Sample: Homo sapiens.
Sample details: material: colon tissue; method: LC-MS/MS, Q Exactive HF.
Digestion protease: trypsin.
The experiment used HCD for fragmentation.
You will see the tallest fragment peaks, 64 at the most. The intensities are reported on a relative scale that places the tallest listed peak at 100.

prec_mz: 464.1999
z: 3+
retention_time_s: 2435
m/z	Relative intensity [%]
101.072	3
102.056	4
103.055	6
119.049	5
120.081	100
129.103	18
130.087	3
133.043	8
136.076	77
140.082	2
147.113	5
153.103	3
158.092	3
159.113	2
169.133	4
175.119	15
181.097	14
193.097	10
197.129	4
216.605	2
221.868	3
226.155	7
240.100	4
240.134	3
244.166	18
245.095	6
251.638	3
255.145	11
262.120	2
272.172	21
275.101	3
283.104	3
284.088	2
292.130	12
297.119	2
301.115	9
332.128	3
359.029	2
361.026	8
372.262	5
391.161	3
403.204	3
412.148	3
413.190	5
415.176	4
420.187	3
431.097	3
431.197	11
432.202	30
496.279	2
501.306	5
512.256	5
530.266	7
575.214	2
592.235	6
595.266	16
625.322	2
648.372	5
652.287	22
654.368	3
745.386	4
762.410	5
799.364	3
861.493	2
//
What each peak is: 175.119 -> y1 +R, 272.172 -> y2 +P, 432.202 -> y3 +C(cam), 216.605 -> y3^2, 595.266 -> y4 +Y, 652.287 -> y5 +G, 799.364 -> y6 +F, 292.130 -> b2 +YQ, 420.187 -> b3 +Q, 592.235 -> b5 +GD, 158.092 -> y1-17, 255.145 -> y2-17, 415.176 -> y3-17, 275.101 -> b2-17, 575.214 -> b5-17, 301.115 -> internal QGD, 101.072 -> Q immonium, 120.081 -> F immonium, 133.043 -> C(cam) immonium, 136.076 -> Y immonium
Best candidate: YQQGDFGYC(cam)PR
Certainty: very high
Could also be: nothing close
Modifications: carbamidomethylation on C9
Theoretical neutral mass: 1389.5772 Da
Precursor mass error: +0.5 ppm
Share of listed intensity explained: 62%
Backbone bonds with an ion: 8 of 10
Source protein: Casein kinase II subunit beta (CSNK2B, P67870)
Neutral mass: 1389.578 Da
Another precursor seems to contribute: VPM(ox)SVVNFEKPK (3+), giving 147.113 -> y1, 197.129 -> b2, 244.166 -> y2, 372.262 -> y3, 431.197 -> b4, 501.306 -> y4, 530.266 -> b5, 648.372 -> y5, 762.410 -> y6